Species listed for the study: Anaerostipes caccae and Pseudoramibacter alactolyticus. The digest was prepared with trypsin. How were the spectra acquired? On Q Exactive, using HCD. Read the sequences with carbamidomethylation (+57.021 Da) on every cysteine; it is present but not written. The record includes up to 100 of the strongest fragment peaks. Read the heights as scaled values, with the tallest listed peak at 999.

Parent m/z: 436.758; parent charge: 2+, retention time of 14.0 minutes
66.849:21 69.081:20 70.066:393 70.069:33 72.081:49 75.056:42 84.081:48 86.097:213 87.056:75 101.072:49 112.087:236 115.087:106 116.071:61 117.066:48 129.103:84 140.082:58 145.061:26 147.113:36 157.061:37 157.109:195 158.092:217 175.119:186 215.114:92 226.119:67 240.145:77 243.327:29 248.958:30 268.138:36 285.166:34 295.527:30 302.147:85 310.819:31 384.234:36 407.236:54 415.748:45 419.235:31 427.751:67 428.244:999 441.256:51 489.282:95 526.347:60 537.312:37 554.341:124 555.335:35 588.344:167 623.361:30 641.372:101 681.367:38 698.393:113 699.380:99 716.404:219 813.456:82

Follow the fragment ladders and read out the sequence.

The uncharged mass of the precursor at m/z 436.758 (2+) is 871.501 Da.

y series (read from the C-terminus; start 19.018, water plus a proton):
y1 175.119: +156.101 = R
y(n) 489.282: +314.163 = a gap that may be K + W (this step gives no order)
y(n) 588.344: +99.062 = V
y(n) 716.404: +128.060 = Q
Interval from the last y ion to the full peptide (MH+): 156.10 = R

Start at 1.007 (a proton) and follow the b series from the N-terminus:
b2 285.166: +284.159 = a gap that may be Q + R (this step gives no order)
b3 384.234: +99.068 = V
b4 441.256: +57.022 = G
b5 554.341: +113.085 = L/I
b6 641.372: +87.031 = S
b7 698.393: +57.021 = G
Beyond the last b ion, up to the whole peptide (MH+, less water): 156.11 = R

Spectrum assigned to RQVGLSGR (calc. 871.499 Da). The steps do not tell L from I, so the letters chosen there are not shown by the ladders.

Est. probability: 0.99
Peaks accounted for:
y1 +R 175.119
y5 489.282
y6 +V 588.344
y7 +Q 716.404
b2 +RQ 285.166
b3 +V 384.234
b4 +G 441.256
b5 +L 554.341
b6 +S 641.372
b7 +G 698.393
y1-18 157.109
y1-17 158.092
y2-17 215.114
y3-17 302.147
y7-17 699.380
b2-17 268.138
b5-17 537.312
b6-18 623.361
b7-17 681.367
a5 526.347
prec-18^2+ 427.751
prec-17^2+ 428.244
SG-28 internal 117.066
SG internal 145.061
Imm-V 72.081
Imm-L/I 86.097
Imm-Q 101.072
Imm-R-17 112.087